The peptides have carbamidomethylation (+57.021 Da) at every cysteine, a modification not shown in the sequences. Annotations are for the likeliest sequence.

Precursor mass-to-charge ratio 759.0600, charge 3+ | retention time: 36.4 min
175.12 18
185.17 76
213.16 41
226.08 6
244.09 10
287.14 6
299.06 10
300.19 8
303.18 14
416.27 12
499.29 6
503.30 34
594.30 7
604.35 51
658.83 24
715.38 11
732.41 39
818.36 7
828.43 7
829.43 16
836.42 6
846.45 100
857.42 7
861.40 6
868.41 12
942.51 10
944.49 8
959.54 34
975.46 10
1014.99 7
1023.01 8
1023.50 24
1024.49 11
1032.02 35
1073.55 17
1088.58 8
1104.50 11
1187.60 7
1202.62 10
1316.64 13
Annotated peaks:
m/z 175.12: y1
m/z 303.18: y2
m/z 416.27: y3
m/z 503.30: y4
m/z 604.35: y5
m/z 732.41: y6
m/z 846.45: y7
m/z 959.54: y8
m/z 1088.58: y9
m/z 1202.62: y10
m/z 1032.02: y18(2+)
m/z 213.16: b2
m/z 300.19: b3
m/z 499.29: b5
m/z 1073.55: b10
m/z 1187.60: b11
m/z 594.30: b11(2+)
m/z 1316.64: b12
m/z 658.83: b12(2+)
m/z 836.42: b15(2+)
m/z 715.38: y6-NH3
m/z 828.43: y7-H2O
m/z 829.43: y7-NH3
m/z 942.51: y8-NH3
m/z 1023.01: y18-H2O(2+)
m/z 1023.50: y18-NH3(2+)
m/z 185.17: a2
m/z 226.08: internal-EN-H2O
m/z 244.09: internal-EN
m/z 287.14: internal-SAQ
Likeliest peptide: LVSAQKDTTENELNQTSLQR
Assignment confidence: very strong, 99%
Bond coverage: 13 of 19
From protein: Baculoviral IAP repeat-containing protein 8 (BIRC8, Q96P09)
Species: Homo sapiens
Observed mass: 2274.158 Da
Order not fixed by the main ion series: L1-V2, A4-Q5, K6-E10

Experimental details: Species of origin: Homo sapiens. Fragmented using HCD.